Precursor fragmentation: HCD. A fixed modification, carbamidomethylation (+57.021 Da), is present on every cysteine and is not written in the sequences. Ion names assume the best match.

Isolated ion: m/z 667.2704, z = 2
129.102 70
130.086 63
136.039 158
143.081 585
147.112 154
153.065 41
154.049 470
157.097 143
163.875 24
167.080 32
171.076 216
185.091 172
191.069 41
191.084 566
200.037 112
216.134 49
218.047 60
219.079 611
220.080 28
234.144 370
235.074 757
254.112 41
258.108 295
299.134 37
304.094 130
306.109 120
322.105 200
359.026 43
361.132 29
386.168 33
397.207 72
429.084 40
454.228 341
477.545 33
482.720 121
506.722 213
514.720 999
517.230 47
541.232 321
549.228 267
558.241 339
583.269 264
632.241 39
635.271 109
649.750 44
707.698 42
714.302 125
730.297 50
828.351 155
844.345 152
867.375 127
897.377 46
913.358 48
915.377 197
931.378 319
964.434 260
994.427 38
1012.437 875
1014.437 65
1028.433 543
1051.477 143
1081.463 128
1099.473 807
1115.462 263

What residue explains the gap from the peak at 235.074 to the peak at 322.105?
Gap 87.031: serine (S), residue mass 87.032.

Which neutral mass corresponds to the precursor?
In daltons, 1332.526, from (m/z − 1.00728) × 2.

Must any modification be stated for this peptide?
Yes. Modification entry: oxidation on M2.

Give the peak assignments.
- 147.112: y1+ +K
- 234.144: y2+ +S
- 397.207: y3+ +Y
- 454.228: y4+ +G
- 583.269: y5+ +E
- 828.351: y7+ +NM
- 915.377: y8+ +S
- 1012.437: y9+ +P
- 506.722: y9++
- 1099.473: y10+ +S
- 235.074: b2+ +SM[Oxidation]
- 322.105: b3+ +S
- 129.102: y1-H2O+
- 130.086: y1-NH3+
- 216.134: y2-H2O+
- 897.377: y8-H2O+
- 994.427: y9-H2O+
- 1081.463: y10-H2O+
- 541.232: y10-H2O++
- 171.076: b2-CH4SO+
- 258.108: b3-CH4SO+
- 304.094: b3-H2O+
- 635.271: parent-CH4SO++
- 299.134: internal-PSN
- 386.168: internal-SPSN

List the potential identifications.
SM[Oxidation]SPSNMEGYSK (99%)

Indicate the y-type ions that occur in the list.
y1, y2, y3, y4, y5, y7, y8, y9 and y10.

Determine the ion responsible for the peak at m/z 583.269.
You are looking at y5+ at m/z 583.269, which corresponds to the last 5 residues (EGYSK), charge 1+.

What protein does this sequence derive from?
Coxsackievirus and adenovirus receptor (CXADR, P78310), residues 304 to 315.

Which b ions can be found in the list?
b2 and b3.